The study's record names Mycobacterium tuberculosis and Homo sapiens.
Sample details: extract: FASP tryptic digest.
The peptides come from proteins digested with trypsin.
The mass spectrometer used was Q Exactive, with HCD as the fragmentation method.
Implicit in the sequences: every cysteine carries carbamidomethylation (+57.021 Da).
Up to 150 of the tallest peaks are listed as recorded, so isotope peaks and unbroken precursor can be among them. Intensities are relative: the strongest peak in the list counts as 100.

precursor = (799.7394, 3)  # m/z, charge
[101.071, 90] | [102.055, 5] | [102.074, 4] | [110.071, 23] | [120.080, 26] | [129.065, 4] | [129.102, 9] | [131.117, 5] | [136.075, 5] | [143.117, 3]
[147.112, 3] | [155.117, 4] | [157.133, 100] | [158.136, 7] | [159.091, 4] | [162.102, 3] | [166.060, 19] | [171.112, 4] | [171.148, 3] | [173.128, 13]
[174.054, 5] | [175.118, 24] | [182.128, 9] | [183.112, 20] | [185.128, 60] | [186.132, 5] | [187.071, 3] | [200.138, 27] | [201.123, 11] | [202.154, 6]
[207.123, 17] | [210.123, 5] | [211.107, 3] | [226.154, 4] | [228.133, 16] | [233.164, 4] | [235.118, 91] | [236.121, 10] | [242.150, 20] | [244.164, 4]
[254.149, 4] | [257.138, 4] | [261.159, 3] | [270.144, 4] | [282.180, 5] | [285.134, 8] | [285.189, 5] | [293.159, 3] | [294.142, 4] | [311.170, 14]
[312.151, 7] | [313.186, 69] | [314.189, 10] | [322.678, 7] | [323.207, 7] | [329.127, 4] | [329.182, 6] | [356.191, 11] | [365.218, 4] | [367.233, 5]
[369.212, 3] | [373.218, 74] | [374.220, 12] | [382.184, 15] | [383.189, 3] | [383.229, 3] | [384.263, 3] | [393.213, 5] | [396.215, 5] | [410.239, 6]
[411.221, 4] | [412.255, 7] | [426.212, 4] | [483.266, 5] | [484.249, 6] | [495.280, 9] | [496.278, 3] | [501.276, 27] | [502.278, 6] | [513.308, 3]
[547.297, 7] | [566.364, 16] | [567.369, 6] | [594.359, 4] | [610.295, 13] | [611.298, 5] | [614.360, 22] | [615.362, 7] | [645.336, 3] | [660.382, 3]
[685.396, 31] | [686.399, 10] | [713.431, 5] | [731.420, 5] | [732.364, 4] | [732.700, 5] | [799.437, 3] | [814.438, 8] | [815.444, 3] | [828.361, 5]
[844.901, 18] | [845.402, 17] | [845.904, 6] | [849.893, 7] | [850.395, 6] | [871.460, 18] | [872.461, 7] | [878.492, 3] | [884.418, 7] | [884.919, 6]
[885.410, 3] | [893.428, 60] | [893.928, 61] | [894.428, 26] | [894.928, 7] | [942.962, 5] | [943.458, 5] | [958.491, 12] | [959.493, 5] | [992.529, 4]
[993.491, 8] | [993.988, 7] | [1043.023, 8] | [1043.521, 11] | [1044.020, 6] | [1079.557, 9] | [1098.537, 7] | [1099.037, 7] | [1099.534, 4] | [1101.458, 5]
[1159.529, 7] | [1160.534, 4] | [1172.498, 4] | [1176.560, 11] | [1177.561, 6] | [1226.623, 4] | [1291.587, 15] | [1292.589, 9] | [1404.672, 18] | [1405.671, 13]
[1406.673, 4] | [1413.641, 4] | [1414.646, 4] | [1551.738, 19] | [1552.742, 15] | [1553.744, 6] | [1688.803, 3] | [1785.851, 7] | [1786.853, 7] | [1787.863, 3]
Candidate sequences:
1. ALQVTVPHFLDW[+31.9898]SGEALQPTR: 0.90
Modified residues: dioxidation on W12
Elemental formula: C108H165N29O33
Share of listed intensity explained: 83%
Backbone bonds with an ion: 18 of 20
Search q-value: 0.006
Source protein: BPI fold-containing family B member 2 (BPIFB2, Q8N4F0)
Residues: 48-68
Protein's organism: Homo sapiens
Measured neutral mass: 2396.196 Da
Peak assignments: 175.12 = y1 | 373.22 = y3 | 501.28 = y4 | 614.36 = y5 | 685.40 = y6 | 814.44 = y7 | 871.46 = y8 | 958.49 = y9 | 1176.56 = y10 | 1291.59 = y11 | 1404.67 = y12 | 1551.74 = y13 | 1688.80 = y14 | 844.90 = y14++ | 1785.85 = y15 | 893.43 = y15++ | 942.96 = y16++ | 993.49 = y17++ | 1043.02 = y18++ | 185.13 = b2 | 313.19 = b3 | 412.26 = b4 | 356.19 = y3-NH3 | 483.27 = y4-H2O | 484.25 = y4-NH3 | 1159.53 = y10-NH3 | 884.42 = y15-H2O++ | 1098.54 = y19-NH3++ | 594.36 = b6-H2O | 157.13 = a2 | 285.19 = a3 | 173.13 = internal VT-CO | 183.11 = internal VT-H2O | 187.07 = internal GE | 200.14 = internal QV-CO | 201.12 = internal VT | 207.12 = internal PH-CO | 228.13 = internal QV | 233.16 = internal FL-CO | 235.12 = internal PH | 242.15 = internal LQ | 257.14 = internal HF-CO | 261.16 = internal FL | 285.13 = internal HF | 311.17 = internal QVT-H2O | 329.18 = internal QVT | 382.18 = internal PHF | 410.24 = internal ALQP | 610.30 = internal PHFLD | 828.36 = internal PHFLDW[+31.9898] | 101.07 = immonium Q | 102.06 = immonium E | 110.07 = immonium H | 120.08 = immonium F | 159.09 = immonium W | 102.07 = immonium Q isotope | 158.14 = a2 isotope | 186.13 = b2 isotope | 236.12 = internal PH isotope | 314.19 = b3 isotope | 374.22 = y3 isotope | 383.19 = internal PHF isotope | 502.28 = y4 isotope | 611.30 = internal PHFLD isotope | 615.36 = y5 isotope | 686.40 = y6 isotope | 815.44 = y7 isotope | 845.40 = y14++ isotope | 845.90 = y14++ 2nd isotope | 872.46 = y8 isotope | 884.92 = y15-H2O++ isotope | 893.93 = y15++ isotope | 894.43 = y15++ 2nd isotope | 894.93 = y15++ 3rd isotope | 943.46 = y16++ isotope | 959.49 = y9 isotope | 993.99 = y17++ isotope | 1043.52 = y18++ isotope | 1044.02 = y18++ 2nd isotope | 1099.04 = y19-NH3++ isotope | 1099.53 = y19-NH3++ 2nd isotope | 1160.53 = y10-NH3 isotope | 1177.56 = y10 isotope | 1292.59 = y11 isotope | 1405.67 = y12 isotope | 1406.67 = y12 2nd isotope | 1552.74 = y13 isotope | 1553.74 = y13 2nd isotope | 1786.85 = y15 isotope | 1787.86 = y15 2nd isotope